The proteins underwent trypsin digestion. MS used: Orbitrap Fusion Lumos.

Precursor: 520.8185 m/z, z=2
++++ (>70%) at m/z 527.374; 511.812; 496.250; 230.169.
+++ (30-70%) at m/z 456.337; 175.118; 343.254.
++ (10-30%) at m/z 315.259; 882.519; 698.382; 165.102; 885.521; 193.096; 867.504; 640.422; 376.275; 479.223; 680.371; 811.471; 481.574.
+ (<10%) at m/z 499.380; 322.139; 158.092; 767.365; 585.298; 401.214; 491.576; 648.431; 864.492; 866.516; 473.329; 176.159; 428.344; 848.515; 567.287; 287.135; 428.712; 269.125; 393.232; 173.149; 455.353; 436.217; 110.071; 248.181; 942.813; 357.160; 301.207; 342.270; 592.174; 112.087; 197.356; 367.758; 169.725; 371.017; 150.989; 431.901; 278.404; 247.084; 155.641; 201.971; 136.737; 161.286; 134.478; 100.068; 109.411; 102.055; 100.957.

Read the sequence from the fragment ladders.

Precursor neutral mass is 1039.622 Da (m/z 520.8185, charge state 2+).

y ladder, read from the C-terminal end, beginning with water plus a proton (19.018):
y1 175.118: +156.100 = R
y3 401.214: +226.096 = a gap that could be E + P
y5 585.298: +184.084 = a gap that could be P + S
y6 698.382: +113.084 = L/I
Delta (MH+ - last y): 342.25 = L/I with the terminal +229.16

Take a proton (1.007) as the start and read the b series from the N-terminus:
b1 343.254: +342.247 = L/I with the terminal +229.16
b2 456.337: +113.083 = L/I
b3 527.374: +71.037 = A
b4 640.422: +113.048 = P(+15.99)
b6 866.516: +226.094 = a gap that could be E + P
Interval from the last b ion to the full peptide (MH+ less H2O): 156.10 = R

Sequence with mass gaps: [+229.1629]-LLAP[+15.9949][226.094 Da]R. Mass does not tell L from I, so L stands for either.

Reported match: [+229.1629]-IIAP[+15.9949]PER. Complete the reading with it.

226.094 = PE (calculated 226.095)
Calculated mass 1039.623 Da; observed 1039.622 Da.

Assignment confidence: 90%
Peak identities: 102.055 -> imm E; 112.087 -> imm R-NH3; 158.092 -> y1-NH3; 175.118 -> y1; 230.169 -> tag ion; 287.135 -> y2-NH3; 315.259 -> a1; 343.254 -> b1; 401.214 -> y3; 428.344 -> a2; 456.337 -> b2; 496.250 -> y4-H2O; 499.380 -> a3; 511.812 -> precursor-H2O^2; 527.374 -> b3; 567.287 -> y5-H2O; 585.298 -> y5; 640.422 -> b4; 680.371 -> y6-H2O; 698.382 -> y6; 866.516 -> b6